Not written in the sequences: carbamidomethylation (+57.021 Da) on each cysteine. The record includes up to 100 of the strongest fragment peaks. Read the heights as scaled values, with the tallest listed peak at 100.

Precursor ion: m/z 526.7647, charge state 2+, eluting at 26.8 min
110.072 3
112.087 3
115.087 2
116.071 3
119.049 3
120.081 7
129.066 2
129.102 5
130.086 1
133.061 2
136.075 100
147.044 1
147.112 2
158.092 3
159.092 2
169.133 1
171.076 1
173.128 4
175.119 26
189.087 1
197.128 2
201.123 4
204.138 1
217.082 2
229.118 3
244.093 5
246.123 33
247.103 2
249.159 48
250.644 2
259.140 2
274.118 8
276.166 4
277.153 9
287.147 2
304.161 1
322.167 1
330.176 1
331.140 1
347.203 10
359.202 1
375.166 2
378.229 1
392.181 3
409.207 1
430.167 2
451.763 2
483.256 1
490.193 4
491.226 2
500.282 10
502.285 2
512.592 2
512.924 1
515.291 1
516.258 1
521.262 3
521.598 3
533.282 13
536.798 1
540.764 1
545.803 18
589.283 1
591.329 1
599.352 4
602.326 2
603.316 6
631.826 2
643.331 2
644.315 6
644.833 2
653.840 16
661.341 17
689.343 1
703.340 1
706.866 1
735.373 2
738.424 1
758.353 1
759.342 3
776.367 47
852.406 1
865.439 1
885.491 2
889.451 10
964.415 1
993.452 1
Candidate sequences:
1) YLDQWATR, 0.90
Elemental formula: C48H69N13O14; Explained intensity: 62%; Cleavages seen: 7 of 7; Protein: Pappalysin-2 (PAPPA2, Q9BXP8); Protein positions: 1187-1194; Taxon: Homo sapiens; Observed mass: 1051.515 Da; Stretches of unproven order: none
Fragment annotation: 136.075: imm. Y, 249.159: a2, 776.367: y6, 175.119: y1, 661.341: y5, 533.282: y4, 889.451: y7, 347.203: y3, 277.153: b2, 644.315: y5-NH3, 244.093: int DQ, 201.123: int LD-CO, 276.166: y2, 158.092: y1-NH3, 229.118: int LD, 112.087: imm. R-NH3, 392.181: b3, 759.342: b6-H2O, 159.092: imm. W, 643.331: y5-H2O, 758.353: y6-H2O, 330.176: y3-NH3, 516.258: y4-NH3, 322.167: y5-H2O++

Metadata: Source organism: Homo sapiens. Experimental condition: material: urine; clinical group: healthy; extract: protein fraction (ultrafiltration retentate, digested); fraction: fraction 6; method: LC-MS/MS, Q Exactive. The experiment used HCD for fragmentation.